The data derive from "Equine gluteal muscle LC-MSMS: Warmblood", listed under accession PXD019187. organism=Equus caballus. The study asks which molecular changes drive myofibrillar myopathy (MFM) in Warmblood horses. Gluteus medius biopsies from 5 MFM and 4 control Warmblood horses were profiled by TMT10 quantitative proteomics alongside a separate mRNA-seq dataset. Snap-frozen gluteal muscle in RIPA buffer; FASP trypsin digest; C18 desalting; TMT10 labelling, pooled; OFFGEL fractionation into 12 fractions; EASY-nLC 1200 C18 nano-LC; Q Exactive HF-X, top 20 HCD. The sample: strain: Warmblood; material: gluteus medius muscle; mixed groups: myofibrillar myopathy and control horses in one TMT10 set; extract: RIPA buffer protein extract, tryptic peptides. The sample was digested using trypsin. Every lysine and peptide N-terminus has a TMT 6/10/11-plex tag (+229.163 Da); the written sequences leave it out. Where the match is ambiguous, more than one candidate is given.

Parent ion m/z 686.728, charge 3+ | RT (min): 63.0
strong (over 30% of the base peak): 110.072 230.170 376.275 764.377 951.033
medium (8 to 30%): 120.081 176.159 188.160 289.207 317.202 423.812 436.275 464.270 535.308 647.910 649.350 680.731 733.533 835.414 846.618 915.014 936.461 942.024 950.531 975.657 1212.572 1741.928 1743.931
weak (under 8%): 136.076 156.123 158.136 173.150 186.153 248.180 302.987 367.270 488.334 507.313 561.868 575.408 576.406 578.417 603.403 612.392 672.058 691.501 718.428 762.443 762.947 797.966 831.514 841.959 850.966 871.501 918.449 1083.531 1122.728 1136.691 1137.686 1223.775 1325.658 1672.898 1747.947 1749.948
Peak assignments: y1 +K = 376.275 | y2 +K = 733.533 | y2 2+ = 367.270 | y3 +I = 846.618 | y3 2+ = 423.812 | y4 +E = 975.657 | y4 2+ = 488.334 | y5 +F = 1122.728 | y5 2+ = 561.868 | y6 +T = 1223.775 | y6 2+ = 612.392 | y7 2+ +A = 647.910 | y9 2+ +ND = 762.443 | y10 2+ +A = 797.966 | y11 2+ +F = 871.501 | b1 +S = 317.202 | b2 +F = 464.270 | b3 +A = 535.308 | b4 +N = 649.350 | b5 +D = 764.377 | b6 +A = 835.414 | b7 +T = 936.461 | b8 +F = 1083.531 | b9 +E = 1212.572 | b10 +I = 1325.658 | b11 2+ +K = 841.959 | b7-H2O = 918.449 | a1 = 289.207 | a2 = 436.275 | a3 = 507.313 | prec-H2O 3+ = 680.731 | Imm-F = 120.081 | cleaved tag = 230.170 | y9 2+ 13C = 762.947
Interpretation: SFANDATFEIKK (prob. 99%)
Modified residues: only the fixed ones
Molecular formula: C86[13C]12H155N18[15N]3O26
Monoisotopic mass: 2057.1766 Da
Intensity explained: 63%
Bonds covered: 11 of 11
Measured neutral mass: 2057.162 Da
Order not fixed by the main ion series: none